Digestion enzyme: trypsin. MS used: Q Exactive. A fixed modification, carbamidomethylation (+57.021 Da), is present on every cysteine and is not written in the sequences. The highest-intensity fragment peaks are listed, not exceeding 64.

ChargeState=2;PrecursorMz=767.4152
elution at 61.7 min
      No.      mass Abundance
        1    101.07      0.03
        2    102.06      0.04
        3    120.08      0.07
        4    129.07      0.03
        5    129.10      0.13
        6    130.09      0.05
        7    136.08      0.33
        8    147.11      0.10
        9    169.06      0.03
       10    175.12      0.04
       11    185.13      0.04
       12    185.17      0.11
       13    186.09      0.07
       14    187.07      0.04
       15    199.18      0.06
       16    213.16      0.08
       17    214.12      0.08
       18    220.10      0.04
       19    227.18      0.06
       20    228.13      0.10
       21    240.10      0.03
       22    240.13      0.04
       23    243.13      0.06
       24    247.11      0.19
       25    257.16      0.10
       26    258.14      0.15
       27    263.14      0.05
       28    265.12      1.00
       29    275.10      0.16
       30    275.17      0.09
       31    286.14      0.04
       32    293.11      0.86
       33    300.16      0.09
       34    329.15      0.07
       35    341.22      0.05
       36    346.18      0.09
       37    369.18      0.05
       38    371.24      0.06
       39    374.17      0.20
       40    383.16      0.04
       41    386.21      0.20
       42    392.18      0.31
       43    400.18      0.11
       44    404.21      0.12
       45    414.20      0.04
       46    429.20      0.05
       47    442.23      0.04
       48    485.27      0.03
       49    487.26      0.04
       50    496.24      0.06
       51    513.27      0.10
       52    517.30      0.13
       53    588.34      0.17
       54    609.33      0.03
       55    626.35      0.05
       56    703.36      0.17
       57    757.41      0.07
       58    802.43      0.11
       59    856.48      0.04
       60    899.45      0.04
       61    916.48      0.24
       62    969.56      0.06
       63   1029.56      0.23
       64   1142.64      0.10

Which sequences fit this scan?
EYVILNVDALEQK
Probability correct: 99%

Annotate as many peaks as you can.
101.07 = Q immonium, 102.06 = a1, 129.10 = y1-H2O, 130.09 = y1-NH3, 136.08 = Y immonium, 147.11 = y1, 185.13 = internal AL, 185.17 = internal VI-CO, 187.07 = internal DA, 199.18 = internal IL-CO, 213.16 = internal VI, 214.12 = internal NV, 227.18 = internal IL, 228.13 = internal LN, 243.13 = internal LE, 257.16 = y2-H2O, 258.14 = y2-NH3, 263.14 = internal YV, 265.12 = a2, 275.10 = b2-H2O, 275.17 = y2, 286.14 = internal VDA, 293.11 = b2, 300.16 = internal DAL, 329.15 = internal NVD, 341.22 = internal ILN, 374.17 = b3-H2O, 386.21 = y3-H2O, 392.18 = b3, 400.18 = internal NVDA, 404.21 = y3, 429.20 = internal DALE, 442.23 = internal LNVD, 487.26 = b4-H2O, 517.30 = y4, 588.34 = y5, 703.36 = y6, 802.43 = y7, 899.45 = y8-NH3, 916.48 = y8, 1029.56 = y9, 1142.64 = y10

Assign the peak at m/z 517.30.
The peak at m/z 517.30 belongs to y4, i.e. the last 4 residues (LEQK), charge 1+.